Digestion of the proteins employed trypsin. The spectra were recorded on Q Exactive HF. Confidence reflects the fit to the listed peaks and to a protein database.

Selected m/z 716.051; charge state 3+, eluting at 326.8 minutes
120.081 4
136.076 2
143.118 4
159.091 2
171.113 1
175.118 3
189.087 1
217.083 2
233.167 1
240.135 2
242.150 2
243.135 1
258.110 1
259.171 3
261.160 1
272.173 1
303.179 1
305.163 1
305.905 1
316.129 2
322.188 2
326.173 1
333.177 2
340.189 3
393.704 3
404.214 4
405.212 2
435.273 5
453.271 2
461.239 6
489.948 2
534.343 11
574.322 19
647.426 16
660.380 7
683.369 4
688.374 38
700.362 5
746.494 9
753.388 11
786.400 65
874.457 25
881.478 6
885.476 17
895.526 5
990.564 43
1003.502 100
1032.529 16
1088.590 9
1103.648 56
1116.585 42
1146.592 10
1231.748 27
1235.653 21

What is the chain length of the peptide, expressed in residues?
A total of 19 residues.

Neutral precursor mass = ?
2145.131 Da. Working: subtract the proton mass 1.00728 from the m/z, then multiply by 3.

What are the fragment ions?
175.118 = y1, 322.188 = y2, 435.273 = y3, 534.343 = y4, 647.426 = y5, 746.494 = y6, 990.564 = y8, 1103.648 = y9, 1231.748 = y10, 171.113 = b2, 305.163 = y2-NH3, 240.135 = b3-H2O, 143.118 = a2, 120.081 = imm F

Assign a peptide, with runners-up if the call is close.
GLSEAEAEQKLDEVLVLFR, probability 0.99